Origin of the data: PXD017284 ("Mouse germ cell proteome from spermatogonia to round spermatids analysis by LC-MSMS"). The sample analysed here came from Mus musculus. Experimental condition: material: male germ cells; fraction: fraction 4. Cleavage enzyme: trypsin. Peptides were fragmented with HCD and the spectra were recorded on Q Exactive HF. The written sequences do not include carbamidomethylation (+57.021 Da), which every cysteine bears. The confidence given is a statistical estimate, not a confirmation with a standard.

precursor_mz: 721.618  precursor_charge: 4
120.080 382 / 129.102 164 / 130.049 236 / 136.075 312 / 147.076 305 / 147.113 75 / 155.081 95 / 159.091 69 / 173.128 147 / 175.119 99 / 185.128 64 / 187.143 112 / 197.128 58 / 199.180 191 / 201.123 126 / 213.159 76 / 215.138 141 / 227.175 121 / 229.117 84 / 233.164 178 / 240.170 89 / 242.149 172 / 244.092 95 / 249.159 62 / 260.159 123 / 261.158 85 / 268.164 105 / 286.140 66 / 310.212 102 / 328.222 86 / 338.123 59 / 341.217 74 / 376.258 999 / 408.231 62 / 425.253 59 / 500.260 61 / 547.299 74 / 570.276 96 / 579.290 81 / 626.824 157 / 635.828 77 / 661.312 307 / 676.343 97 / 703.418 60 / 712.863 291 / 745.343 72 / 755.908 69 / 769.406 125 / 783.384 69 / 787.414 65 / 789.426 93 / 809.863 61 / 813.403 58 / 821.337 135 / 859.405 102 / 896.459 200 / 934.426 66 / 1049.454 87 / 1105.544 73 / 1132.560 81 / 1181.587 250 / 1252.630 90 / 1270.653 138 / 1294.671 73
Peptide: (-17.03)-QVASHVGLHSASIPGILALDLCPSDTNK 0.90
Modified residues: cyclisation to pyroglutamate on the N-terminus
Theoretical neutral mass: 2882.4596 Da
Precursor neutral mass: 2882.443 Da
Order not shown by the fragments: Q1-S10, A11-S12, P14-G15, L17-L19, P23-T26
Annotation: 129.102 -> y1-H2O, 147.113 -> y1, 261.158 -> y2, 268.164 -> int. IPG, 500.260 -> b10 2+, 570.276 -> b12-H2O 2+, 579.290 -> b12 2+, 626.824 -> b13-H2O 2+, 635.828 -> b13 2+, 661.312 -> y6, 712.863 -> b15 2+, 769.406 -> b16 2+, 821.337 -> y7, 934.426 -> y8, 1049.454 -> y9, 1252.630 -> b13-H2O, 1270.653 -> b13